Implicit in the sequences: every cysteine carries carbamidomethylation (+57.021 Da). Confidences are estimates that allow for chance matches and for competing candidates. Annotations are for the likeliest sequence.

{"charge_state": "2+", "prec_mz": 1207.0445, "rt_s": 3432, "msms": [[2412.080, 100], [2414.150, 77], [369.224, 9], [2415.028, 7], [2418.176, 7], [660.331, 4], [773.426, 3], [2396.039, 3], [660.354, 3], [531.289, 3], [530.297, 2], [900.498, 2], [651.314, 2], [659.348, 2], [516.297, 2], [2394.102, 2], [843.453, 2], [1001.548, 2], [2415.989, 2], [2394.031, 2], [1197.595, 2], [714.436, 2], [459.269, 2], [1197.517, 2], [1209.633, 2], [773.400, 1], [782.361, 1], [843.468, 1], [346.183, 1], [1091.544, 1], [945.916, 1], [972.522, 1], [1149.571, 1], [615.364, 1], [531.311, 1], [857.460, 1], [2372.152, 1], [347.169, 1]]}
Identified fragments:
| m/z | ion |
|---|---|
| 347.169 | y3 |
| 531.289 | y5 |
| 651.314 | b6 |
| 660.331 | y6 |
| 773.426 | y7 |
| 782.361 | b7 |
| 945.916 | y17^2+ |
| 972.522 | y9 |
| 1197.517 | precursor-H2O^2+ |
| 2412.080 | precursor |
Peptide call: GFGFIEMNDDEGQQAIEALN[Deamidated]GR picked at isotope +1 (favoured, 65%); alternatively GFGFIEMNDDEGQ[Deamidated]Q[Deamidated]AIEALNGR (outside chance, 5%)
Observed mass: 2412.074 Da (M+1 peak)

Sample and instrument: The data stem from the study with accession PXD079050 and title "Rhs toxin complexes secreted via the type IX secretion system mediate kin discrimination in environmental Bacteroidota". The sample under study is from Chryseobacterium nematophagum. The digesting enzyme was trypsin. Run on timsTOF HT.